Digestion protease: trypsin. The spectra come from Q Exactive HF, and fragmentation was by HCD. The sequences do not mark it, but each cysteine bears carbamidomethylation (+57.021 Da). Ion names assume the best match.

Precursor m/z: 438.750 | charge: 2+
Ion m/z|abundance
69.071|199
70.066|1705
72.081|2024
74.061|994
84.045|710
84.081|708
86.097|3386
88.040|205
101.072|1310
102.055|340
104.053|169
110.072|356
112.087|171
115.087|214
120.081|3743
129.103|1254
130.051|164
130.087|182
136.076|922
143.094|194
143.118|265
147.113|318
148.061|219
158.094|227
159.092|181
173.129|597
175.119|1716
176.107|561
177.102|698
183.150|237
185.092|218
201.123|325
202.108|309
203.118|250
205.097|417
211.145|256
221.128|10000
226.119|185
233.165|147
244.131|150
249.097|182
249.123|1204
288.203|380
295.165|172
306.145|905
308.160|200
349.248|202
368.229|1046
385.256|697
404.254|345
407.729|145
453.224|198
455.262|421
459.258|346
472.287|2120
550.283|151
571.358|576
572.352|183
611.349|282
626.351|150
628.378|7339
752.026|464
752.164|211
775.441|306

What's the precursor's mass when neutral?
By the relation M = (m/z − 1.00728) × 2, M is 875.485 Da.

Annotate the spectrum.
y1 +R at 175.119 | y2 +L at 288.203 | y3 +P at 385.256 | y4 +S at 472.287 | y5 +V at 571.358 | y6 +G at 628.378 | y7 +F at 775.441 | b2 +TF at 249.123 | b3 +G at 306.145 | y1-NH3 at 158.094 | y3-NH3 at 368.229 | y4-NH3 at 455.262 | y6-NH3 at 611.349 | a1 at 74.061 | a2 at 221.128 | int FG-CO at 177.102 | int PL-CO at 183.150 | int SP at 185.092 | int FG at 205.097 | int PL at 211.145 | int GVS-H2O at 226.119 | int GVS at 244.131 | imm(P) at 70.066 | imm(V) at 72.081 | imm(L/I) at 86.097 | imm(R-NH3) at 112.087 | imm(F) at 120.081

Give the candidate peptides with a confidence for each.
TFGVSPLR
How sure: 99%